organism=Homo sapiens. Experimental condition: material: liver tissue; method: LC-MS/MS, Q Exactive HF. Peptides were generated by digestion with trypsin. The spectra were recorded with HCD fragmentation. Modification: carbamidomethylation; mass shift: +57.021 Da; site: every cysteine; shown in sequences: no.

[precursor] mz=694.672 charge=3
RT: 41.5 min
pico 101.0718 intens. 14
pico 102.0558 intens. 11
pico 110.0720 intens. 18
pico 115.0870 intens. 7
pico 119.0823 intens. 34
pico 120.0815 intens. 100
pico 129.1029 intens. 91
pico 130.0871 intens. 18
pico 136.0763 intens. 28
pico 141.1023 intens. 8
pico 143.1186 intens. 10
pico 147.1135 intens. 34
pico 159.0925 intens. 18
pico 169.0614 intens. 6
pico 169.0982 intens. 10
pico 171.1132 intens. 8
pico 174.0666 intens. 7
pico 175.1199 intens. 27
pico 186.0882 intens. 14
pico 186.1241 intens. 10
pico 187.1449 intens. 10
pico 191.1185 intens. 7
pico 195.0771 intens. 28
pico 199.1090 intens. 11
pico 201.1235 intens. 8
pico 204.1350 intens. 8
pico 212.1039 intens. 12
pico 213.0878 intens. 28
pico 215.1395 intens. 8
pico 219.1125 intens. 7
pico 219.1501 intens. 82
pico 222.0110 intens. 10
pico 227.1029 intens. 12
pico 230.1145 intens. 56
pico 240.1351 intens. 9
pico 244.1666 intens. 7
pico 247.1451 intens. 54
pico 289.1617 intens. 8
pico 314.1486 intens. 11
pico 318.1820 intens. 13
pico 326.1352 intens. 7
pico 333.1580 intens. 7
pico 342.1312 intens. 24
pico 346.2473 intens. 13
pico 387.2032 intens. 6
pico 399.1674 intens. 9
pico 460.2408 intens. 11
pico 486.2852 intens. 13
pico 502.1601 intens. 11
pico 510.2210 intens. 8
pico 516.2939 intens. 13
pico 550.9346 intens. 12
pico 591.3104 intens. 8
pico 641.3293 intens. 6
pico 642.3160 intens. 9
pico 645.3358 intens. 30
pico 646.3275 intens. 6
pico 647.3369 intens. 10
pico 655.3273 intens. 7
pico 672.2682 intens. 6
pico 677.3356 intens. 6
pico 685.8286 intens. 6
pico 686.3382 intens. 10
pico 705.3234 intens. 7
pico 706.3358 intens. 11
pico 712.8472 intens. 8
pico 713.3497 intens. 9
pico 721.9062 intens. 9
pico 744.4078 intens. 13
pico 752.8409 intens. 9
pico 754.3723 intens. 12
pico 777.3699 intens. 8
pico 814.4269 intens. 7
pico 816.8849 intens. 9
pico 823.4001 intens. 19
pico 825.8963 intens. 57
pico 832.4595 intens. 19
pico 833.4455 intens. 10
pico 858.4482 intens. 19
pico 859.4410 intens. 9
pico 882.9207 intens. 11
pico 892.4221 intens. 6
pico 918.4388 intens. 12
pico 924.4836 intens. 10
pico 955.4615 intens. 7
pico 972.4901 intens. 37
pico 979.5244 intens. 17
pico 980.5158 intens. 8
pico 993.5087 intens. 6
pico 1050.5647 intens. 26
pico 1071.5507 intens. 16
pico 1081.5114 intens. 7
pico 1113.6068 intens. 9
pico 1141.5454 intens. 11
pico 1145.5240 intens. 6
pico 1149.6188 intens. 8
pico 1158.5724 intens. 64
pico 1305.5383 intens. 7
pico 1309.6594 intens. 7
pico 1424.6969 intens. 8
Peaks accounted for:
y1 +K: 147.1135
y3 +AK: 346.2473
y6 +GEN[Deamidated]: 647.3369
y8 +GK: 832.4595
y9 +F: 979.5244
y10 +A: 1050.5647
y11 +V: 1149.6188
y12 +C: 1309.6594
y12^2: 655.3273
y13 +D: 1424.6969
y13^2: 712.8472
y14^2 +E: 777.3699
y15^2 +P: 825.8963
y16^2 +N: 882.9207
y17^2 +A: 918.4388
b2 +VF: 247.1451
b3 +A: 318.1820
y1-18: 129.1029
y1-17: 130.0871
y12-18^2: 646.3275
y15-18^2: 816.8849
a2: 219.1501
FAN internal: 333.1580
PED internal: 342.1312
PEDC internal: 502.1601
PEDCVA internal: 672.2682
immonium E: 102.0558
immonium F: 120.0815
y13^2+i: 713.3497
First choice: VFANPEDCVAFGKGEN[Deamidated]AKK
Confidence: 0.99
Mods: deamidation on N16
Molecular formula: C91H140N24O30S
Calculated mass: 2080.9888 Da
Bond coverage: 13 of 18
From protein: Microsomal glutathione S-transferase 1 (MGST1, P10620)